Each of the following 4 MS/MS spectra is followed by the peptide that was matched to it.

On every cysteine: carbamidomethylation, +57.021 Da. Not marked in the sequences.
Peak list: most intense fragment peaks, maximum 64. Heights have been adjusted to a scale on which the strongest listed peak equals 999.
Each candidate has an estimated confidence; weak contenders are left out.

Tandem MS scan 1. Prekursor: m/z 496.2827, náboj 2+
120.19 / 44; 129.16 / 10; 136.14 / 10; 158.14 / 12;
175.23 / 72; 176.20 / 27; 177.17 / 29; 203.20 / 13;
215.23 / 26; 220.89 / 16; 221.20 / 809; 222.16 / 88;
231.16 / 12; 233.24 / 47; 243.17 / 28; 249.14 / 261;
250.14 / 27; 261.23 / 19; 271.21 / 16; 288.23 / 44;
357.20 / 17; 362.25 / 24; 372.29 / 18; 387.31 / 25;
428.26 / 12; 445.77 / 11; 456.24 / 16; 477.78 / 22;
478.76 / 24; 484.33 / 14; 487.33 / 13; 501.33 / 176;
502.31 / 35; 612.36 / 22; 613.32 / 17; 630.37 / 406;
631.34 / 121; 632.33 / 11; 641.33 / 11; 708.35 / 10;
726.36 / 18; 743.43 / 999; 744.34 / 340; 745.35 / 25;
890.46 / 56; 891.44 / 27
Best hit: TFLENVLR
Certainty: confident, 99%
Calculated monoisotopic mass: 990.5498 Da | Bonds covered: 7 of 7
Marked peaks:
mz,ion
120.19,immonium F
175.23,y_1
221.20,a_2
249.14,b_2
288.23,y_2
362.25,b_3
387.31,y_3
501.33,y_4
502.31,y_4 isotope
612.36,y_5-H2O
630.37,y_5
631.34,y_5 isotope
743.43,y_6
744.34,y_6 isotope
890.46,y_7
891.44,y_7 isotope

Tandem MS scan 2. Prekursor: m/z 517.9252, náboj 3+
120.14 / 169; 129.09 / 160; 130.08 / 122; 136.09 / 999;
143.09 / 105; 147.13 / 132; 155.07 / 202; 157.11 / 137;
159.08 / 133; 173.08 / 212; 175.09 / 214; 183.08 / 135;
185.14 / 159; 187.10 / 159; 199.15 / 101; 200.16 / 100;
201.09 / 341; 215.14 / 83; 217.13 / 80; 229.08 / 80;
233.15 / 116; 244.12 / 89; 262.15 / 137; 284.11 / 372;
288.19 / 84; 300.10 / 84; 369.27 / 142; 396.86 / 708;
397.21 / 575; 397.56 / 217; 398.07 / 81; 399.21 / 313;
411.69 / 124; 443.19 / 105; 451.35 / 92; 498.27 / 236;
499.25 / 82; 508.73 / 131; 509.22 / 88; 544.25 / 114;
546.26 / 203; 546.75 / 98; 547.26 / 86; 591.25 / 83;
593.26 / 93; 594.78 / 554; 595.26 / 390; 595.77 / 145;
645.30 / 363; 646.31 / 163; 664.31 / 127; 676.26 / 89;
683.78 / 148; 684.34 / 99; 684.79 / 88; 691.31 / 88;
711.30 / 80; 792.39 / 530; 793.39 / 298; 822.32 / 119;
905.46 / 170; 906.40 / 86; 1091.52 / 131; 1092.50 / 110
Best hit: EAYPGEIFFVHSR
Certainty: confident, 99%
Calculated monoisotopic mass: 1550.7518 Da | Bonds covered: 10 of 12
Marked peaks:
mz,ion
120.14,immonium F
136.09,immonium Y
157.11,y_1-H2O
173.08,a_2
175.09,y_1
183.08,b_2-H2O
201.09,b_2
244.12,y_2-H2O
262.15,y_2
396.86,y_6++
399.21,y_3
443.19,b_4-H2O
498.27,y_4
499.25,y_4 isotope
546.26,y_9++
594.78,y_10++
645.30,y_5
646.31,y_5 isotope
676.26,y_11++
792.39,y_6
793.39,y_6 isotope
905.46,y_7
906.40,y_7 isotope
1091.52,y_9
1092.50,y_9 isotope

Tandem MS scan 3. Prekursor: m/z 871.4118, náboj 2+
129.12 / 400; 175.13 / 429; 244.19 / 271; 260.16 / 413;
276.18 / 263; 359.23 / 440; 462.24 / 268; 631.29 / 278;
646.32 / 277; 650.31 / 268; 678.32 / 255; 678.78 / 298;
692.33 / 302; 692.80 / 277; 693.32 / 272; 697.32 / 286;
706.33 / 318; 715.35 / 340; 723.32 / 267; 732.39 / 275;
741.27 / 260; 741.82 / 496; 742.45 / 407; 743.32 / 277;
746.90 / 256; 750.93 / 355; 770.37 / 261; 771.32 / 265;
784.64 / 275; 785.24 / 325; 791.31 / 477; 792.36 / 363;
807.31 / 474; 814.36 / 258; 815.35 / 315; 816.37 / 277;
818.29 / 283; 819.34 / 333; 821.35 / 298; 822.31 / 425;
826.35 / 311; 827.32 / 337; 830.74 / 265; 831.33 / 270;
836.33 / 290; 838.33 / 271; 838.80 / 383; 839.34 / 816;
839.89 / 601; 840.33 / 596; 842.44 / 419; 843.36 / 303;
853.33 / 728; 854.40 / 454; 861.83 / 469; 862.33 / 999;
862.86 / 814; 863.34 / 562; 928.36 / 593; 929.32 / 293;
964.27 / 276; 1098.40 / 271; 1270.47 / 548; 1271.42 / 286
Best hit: VCVLGDAVHCEQAQR
Certainty: confident, 99%
Calculated monoisotopic mass: 1740.8036 Da | Bonds covered: 9 of 14
Marked peaks:
mz,ion
175.13,y_1
260.16,b_2
359.23,b_3
631.29,y_5
692.33,y_12++
697.32,b_7-H2O
715.35,b_7
741.82,y_13++
791.31,y_6
814.36,b_8
862.33,precursor-H2O++
928.36,y_7
929.32,y_7 isotope
1098.40,y_9
1270.47,y_11
1271.42,y_11 isotope

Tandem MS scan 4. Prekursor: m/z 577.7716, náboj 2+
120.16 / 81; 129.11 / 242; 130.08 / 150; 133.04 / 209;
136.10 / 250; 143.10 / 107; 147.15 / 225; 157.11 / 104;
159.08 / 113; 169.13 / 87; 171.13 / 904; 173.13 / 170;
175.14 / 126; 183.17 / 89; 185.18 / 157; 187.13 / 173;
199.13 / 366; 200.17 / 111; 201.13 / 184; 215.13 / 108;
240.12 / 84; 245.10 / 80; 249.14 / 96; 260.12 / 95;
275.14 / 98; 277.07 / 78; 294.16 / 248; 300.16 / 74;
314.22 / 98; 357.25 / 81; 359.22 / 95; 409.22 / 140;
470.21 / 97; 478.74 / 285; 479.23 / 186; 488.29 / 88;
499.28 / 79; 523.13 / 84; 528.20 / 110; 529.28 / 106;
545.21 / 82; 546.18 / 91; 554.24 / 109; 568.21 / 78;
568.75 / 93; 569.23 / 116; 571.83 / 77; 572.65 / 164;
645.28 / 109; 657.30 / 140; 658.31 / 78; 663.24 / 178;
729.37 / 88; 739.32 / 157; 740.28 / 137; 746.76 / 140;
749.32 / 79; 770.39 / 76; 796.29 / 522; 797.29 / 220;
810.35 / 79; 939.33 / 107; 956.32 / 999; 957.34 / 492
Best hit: VVCGGCLDFK
Certainty: fairly confident, 95%
Calculated monoisotopic mass: 1153.5260 Da | Bonds covered: 7 of 9
Marked peaks:
mz,ion
120.16,immonium F
129.11,y_1-H2O
147.15,y_1
171.13,a_2
199.13,b_2
277.07,y_2-NH3
294.16,y_2
359.22,b_3
409.22,y_3
478.74,y_8++
528.20,y_9++
568.75,precursor-H2O++
739.32,y_6
796.29,y_7
797.29,y_7 isotope
939.33,y_8-NH3
956.32,y_8
957.34,y_8 isotope

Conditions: Digestion protease: trypsin. Measurements were performed with Orbitrap Fusion as the instrument. MS2 resolution: low (0.5 m/z tolerance).